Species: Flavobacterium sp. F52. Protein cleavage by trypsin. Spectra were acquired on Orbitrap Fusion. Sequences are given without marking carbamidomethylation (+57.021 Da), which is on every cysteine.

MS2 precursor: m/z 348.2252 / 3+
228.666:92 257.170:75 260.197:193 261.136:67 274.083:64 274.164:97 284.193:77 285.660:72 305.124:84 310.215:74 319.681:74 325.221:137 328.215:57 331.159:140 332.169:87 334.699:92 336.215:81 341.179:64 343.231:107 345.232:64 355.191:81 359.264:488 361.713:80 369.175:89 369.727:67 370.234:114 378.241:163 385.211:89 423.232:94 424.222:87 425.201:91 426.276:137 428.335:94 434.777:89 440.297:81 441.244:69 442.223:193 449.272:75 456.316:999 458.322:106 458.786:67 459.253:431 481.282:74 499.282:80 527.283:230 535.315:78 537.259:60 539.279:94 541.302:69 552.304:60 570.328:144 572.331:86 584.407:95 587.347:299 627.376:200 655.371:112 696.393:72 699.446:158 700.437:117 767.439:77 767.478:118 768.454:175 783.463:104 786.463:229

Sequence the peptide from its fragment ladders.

Precursor record: m/z 348.2252 | charge 3+ | neutral mass 1041.654 Da.

y series | from C-terminus | start H2O + H+ (19.018):
y2 260.197: +241.179 = a gap (could be K + L/I, in either order)
y3 359.264: +99.067 = V
y4 456.316: +97.052 = P
y5 584.407: +128.091 = K
y6 699.446: +115.039 = D
y7 786.463: +87.017 = S
The last y ion falls 256.20 short of MH+, which corresponds to a mass that would fit K + K

Start at 1.007 (a proton) and follow the b series from the N-terminus:
b 459.253: +458.246 = an open gap
b 587.347: +128.094 = K
b 783.463: +196.116 = a gap (could be P + V, in either order)
From the final b ion to the full peptide (MH+, water subtracted): 241.19 = a gap (could be K + L/I, in either order)

These singly charged ions give only part of the sequence: <gap 256.20>SDKPV<gap 241.179>.

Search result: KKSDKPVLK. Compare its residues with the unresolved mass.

256.20 = KK (calculated 256.190)
241.179 = LK (calculated 241.179)
The whole peptide comes to 1041.655 Da, against 1041.654 measured.

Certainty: confident, 99%
Assignments: 228.666 -> y4++, 260.197 -> y2, 284.193 -> y5-NH3++, 285.660 -> b5-NH3++, 325.221 -> internal-KPV, 331.159 -> internal-KSD, 341.179 -> internal-DKP, 359.264 -> y3, 441.244 -> b4-H2O, 442.223 -> b4-NH3, 449.272 -> y8-NH3++, 456.316 -> y4, 459.253 -> b4, 570.328 -> b5-NH3, 584.407 -> y5, 587.347 -> b5, 699.446 -> y6, 768.454 -> y7-H2O, 783.463 -> b7, 786.463 -> y7